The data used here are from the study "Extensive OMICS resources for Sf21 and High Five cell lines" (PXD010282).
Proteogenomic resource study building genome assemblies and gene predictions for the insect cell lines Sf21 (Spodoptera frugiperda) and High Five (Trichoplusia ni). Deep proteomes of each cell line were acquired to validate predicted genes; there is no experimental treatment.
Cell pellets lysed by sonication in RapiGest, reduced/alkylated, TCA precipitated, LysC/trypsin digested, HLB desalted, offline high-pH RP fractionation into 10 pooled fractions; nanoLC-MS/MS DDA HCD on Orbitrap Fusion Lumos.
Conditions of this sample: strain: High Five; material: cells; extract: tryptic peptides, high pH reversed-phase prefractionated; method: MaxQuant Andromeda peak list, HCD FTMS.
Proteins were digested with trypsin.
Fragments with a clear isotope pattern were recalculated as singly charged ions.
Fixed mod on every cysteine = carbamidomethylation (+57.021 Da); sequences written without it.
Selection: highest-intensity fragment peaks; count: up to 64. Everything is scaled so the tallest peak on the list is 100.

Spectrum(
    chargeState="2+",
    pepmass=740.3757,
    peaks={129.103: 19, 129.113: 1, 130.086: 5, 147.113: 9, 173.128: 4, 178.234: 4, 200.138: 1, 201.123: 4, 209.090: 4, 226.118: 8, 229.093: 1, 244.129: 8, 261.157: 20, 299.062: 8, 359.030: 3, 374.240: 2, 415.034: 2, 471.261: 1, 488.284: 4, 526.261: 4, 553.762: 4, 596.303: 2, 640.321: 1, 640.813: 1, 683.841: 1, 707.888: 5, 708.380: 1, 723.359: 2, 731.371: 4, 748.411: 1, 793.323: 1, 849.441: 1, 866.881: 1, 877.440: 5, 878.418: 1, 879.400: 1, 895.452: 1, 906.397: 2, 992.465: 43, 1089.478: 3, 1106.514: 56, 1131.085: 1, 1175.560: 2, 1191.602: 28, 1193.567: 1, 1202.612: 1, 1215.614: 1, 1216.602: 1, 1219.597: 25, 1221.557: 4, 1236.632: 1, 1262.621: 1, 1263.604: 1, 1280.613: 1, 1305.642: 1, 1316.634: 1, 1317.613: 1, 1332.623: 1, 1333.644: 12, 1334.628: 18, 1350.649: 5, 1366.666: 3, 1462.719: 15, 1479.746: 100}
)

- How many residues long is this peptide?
  It has 12 residues.

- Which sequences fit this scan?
  ISIDRYEDNLNK
Posterior probability: 99%

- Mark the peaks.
  129.103 y1-H2O | 129.113 Imm-R | 130.086 y1-NH3 | 147.113 y1 | 173.128 a2 | 201.123 b2 | 244.129 y2-NH3 | 261.157 y2 | 374.240 y3 | 471.261 y4-NH3 | 488.284 y4 | 526.261 y8 2+ | 553.762 b9 2+ | 640.321 y10 2+ | 683.841 y11 2+ | 731.371 p-H2O 2+ | 748.411 b6 | 877.440 b7 | 992.465 b8 | 1089.478 b9-NH3 | 1106.514 b9 | 1191.602 a10 | 1219.597 b10 | 1262.621 y10-NH3 | 1305.642 a11 | 1333.644 b11 | 1366.666 y11 | 1479.746 p

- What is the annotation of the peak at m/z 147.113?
  m/z: 147.113 | Ion: y1 | Description: the last residue (K), charge 1+

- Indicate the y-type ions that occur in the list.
  y1, y2, y3, y4, y8, y10 and y11.

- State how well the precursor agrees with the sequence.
  The theoretical m/z is 740.3755, which gives an error of +0.2 ppm.